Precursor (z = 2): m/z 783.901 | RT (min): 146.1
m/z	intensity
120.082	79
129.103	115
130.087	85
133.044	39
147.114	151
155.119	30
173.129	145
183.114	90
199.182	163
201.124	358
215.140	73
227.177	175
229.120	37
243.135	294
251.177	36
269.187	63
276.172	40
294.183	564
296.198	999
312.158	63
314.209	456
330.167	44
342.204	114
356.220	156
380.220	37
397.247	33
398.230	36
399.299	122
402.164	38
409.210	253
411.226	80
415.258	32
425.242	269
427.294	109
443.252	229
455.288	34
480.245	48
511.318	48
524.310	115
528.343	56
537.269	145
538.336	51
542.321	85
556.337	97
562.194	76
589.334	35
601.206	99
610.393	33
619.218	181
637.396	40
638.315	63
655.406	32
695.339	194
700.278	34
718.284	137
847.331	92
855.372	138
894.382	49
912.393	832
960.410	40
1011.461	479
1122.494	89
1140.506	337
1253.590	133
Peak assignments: 120.082 immonium F; 129.103 y1-H2O; 130.087 y1-NH3; 133.044 immonium C(cam); 147.114 y1; 173.129 a2; 183.114 b2-H2O; 199.182 internal LL-CO; 201.124 b2; 215.140 internal LE-CO; 227.177 internal LL; 229.120 internal EV; 243.135 internal LE; 276.172 y2-H2O; 294.183 y2; 296.198 b3-H2O; 314.209 b3; 342.204 internal LEV; 356.220 internal LLE; 399.299 a4; 409.210 y3; 427.294 b4; 443.252 internal SLLE; 455.288 internal LLEV; 480.245 y4; 528.343 a5; 537.269 y5; 556.337 b5; 637.396 b6-H2O; 638.315 y6; 655.406 b6; 695.339 y7; 855.372 y8; 894.382 y9-H2O; 912.393 y9; 1011.461 y10; 1122.494 y11-H2O; 1140.506 y11; 1253.590 y12
Assignment: LSLLEVGC[+57.0215]GTGAN[+0.9840]FK
Certainty: near certain
Monoisotopic mass: 1565.7759 Da; Share of listed intensity explained: 81%; Cleavages seen: 13 of 14; Protein match: Thiol S-methyltransferase TMT1A (TMT1A, Q9H8H3); Protein positions: 72-86; Species: Homo sapiens; Observed mass: 1565.787 Da; Order not shown by the fragments: L1-S2

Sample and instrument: Taxon: Homo sapiens. The proteins were cleaved with trypsin. Fragmented by HCD.